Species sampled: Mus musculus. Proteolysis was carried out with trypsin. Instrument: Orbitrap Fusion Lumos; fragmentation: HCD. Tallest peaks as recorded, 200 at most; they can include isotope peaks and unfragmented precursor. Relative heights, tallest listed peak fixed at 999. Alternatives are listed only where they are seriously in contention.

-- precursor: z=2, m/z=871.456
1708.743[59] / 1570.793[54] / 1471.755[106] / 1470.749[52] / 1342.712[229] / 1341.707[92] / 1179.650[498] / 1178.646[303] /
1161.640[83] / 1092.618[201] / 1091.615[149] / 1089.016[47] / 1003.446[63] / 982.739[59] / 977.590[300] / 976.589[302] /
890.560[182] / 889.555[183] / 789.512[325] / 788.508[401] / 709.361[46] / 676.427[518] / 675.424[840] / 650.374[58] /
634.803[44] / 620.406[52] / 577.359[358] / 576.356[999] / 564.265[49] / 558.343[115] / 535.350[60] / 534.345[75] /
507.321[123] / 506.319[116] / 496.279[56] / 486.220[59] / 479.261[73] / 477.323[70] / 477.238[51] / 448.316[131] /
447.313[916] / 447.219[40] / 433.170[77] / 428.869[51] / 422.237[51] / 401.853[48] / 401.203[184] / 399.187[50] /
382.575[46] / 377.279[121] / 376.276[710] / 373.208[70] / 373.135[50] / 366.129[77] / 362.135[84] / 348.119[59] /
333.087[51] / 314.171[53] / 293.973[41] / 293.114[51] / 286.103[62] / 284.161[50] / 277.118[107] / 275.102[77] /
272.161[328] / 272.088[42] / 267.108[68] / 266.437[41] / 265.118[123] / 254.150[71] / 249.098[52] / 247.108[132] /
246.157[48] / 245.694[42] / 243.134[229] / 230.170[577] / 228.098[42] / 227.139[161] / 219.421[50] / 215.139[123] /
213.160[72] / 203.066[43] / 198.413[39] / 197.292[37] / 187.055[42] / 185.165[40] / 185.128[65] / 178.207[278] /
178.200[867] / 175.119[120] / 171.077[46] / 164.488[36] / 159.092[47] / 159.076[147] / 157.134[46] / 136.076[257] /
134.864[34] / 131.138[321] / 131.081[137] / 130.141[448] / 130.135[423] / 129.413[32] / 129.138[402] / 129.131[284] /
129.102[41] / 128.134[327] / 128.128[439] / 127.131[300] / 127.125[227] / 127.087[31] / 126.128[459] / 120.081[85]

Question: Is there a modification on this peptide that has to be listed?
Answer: Yes. Modification list: a TMT 6/10/11-plex tag on K14.

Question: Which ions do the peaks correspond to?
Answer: 126.128 reporter, 127.125 reporter, 127.131 reporter, 128.128 reporter, 128.134 reporter, 129.131 reporter, 129.138 reporter, 130.135 reporter, 130.141 reporter, 131.138 reporter, 136.076 immonium Y, 157.134 int. AI-CO, 159.076 b2+, 185.128 int. AI, 185.165 int. LV-CO, 203.066 int. SD, 213.160 int. LV, 215.139 int. TL, 230.170 whole tag, 243.134 int. IE, 254.150 b3-H2O+, 265.118 int. EY-CO, 272.161 b3+, 275.102 int. EY-H2O, 293.114 int. EY, 314.171 int. AIE, 348.119 int. YSD-H2O, 366.129 int. YSD, 373.208 a4+, 376.276 y1+, 377.279 y1+ isotope, 401.203 b4+, 447.313 y2+, 448.316 y2+ isotope, 477.238 int. AIEY, 558.343 y3-H2O+, 564.265 b5+, 576.356 y3+, 577.359 y3+ isotope, 675.424 y4+, 676.427 y4+ isotope, 788.508 y5+, 789.512 y5+ isotope, 889.555 y6+, 890.560 y6+ isotope, 976.589 y7+, 977.590 y7+ isotope, 1091.615 y8+, 1092.618 y8+ isotope, 1178.646 y9+, 1341.707 y10+, 1470.749 y11+

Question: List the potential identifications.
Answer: SAIEYSDSTLVEAK[TMT6plex] (confident)